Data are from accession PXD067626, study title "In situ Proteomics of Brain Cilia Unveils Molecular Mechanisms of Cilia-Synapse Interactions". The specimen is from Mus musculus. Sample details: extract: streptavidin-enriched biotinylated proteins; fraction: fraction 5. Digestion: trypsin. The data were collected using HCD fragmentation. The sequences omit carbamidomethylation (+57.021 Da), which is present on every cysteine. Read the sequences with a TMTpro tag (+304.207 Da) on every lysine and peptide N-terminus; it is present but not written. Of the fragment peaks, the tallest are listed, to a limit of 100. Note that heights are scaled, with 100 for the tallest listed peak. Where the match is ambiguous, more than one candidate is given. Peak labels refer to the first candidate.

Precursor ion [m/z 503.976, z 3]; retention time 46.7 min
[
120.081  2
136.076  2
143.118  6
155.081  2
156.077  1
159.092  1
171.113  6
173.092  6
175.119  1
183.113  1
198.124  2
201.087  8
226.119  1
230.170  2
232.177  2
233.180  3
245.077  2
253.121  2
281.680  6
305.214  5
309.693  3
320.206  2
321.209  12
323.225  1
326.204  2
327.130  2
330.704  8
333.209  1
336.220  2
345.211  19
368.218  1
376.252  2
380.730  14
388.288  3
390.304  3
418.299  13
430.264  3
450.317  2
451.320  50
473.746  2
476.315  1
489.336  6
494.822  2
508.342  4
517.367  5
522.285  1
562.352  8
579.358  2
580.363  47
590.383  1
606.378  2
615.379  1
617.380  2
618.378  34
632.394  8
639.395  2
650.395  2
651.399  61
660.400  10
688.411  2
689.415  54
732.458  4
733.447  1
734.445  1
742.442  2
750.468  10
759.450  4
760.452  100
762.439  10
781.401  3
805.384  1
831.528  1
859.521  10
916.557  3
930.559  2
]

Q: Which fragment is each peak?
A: 451.32 is y(1) +K | 580.36 is y(2) +E | 651.40 is y(3) +A | 326.20 is y(3)++ | 750.47 is y(4) +V | 418.30 is b(1) +L | 489.34 is b(2) +A | 618.38 is b(3) +E | 689.42 is b(4) +A | 760.45 is b(5) +A | 859.52 is b(6) +V | 930.56 is b(7) +A | 562.35 is y(2)-H2O | 281.68 is y(2)-H2O++ | 732.46 is y(4)-H2O | 733.45 is y(4)-NH3 | 742.44 is b(5)-H2O | 390.30 is a(1) | 590.38 is a(3) | 831.53 is a(6) | 143.12 is internal AV-CO | 171.11 is internal AV | 173.09 is internal AE-CO | 201.09 is internal AE | 305.21 is whole tag

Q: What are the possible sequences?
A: LAEAAVAEK
Probability: 0.99
Close rivals: -

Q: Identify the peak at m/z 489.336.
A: m/z 489.336 is b(2): the first 2 residues (LA), charge 1+.

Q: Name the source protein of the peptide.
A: Integrator complex subunit 1 (Ints1, Q6P4S8), residues 92 to 100.